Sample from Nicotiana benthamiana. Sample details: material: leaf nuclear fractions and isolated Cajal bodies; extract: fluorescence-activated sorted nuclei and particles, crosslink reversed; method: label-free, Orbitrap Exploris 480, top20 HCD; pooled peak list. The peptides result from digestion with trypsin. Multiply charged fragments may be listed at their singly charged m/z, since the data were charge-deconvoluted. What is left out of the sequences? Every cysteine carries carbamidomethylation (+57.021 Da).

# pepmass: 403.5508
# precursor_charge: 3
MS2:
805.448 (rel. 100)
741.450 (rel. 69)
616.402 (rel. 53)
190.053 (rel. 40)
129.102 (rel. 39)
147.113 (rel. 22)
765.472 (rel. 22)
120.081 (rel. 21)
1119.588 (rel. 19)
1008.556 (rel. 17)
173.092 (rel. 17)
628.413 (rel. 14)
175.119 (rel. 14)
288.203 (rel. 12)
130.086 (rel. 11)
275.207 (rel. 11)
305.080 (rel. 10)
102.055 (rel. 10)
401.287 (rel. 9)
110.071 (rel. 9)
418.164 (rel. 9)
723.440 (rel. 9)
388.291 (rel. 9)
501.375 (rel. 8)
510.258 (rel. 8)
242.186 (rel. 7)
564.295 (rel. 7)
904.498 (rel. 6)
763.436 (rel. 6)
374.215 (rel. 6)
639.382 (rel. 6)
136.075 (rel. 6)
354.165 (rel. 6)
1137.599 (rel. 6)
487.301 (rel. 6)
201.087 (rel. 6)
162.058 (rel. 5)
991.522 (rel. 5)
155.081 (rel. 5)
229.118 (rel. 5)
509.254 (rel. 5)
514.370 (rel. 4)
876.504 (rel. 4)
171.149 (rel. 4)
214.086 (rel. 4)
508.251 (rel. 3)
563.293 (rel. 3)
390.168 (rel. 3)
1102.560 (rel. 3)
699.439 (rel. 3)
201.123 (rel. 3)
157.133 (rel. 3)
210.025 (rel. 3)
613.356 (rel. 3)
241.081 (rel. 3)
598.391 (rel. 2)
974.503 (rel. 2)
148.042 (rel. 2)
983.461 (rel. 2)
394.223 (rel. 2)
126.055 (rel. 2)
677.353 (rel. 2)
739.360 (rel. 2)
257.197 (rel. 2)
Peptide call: AENEHNILLR [0.99]
Elemental formula: C51H85N17O17; Precursor error: -0.3 ppm; Explained intensity: 24%; Bonds covered: 8 of 9; Measured neutral mass: 1207.631 Da
What each peak is:
175.119	y1
288.203	y2
401.287	y3
514.370	y4
628.413	y5
765.472	y6
1008.556	y8
1137.599	y9
201.087	b2
876.504	y7-H2O
991.522	y8-NH3
1119.588	y9-H2O
509.254	b9-NH3^2
173.092	a2
102.055	immonium E
110.071	immonium H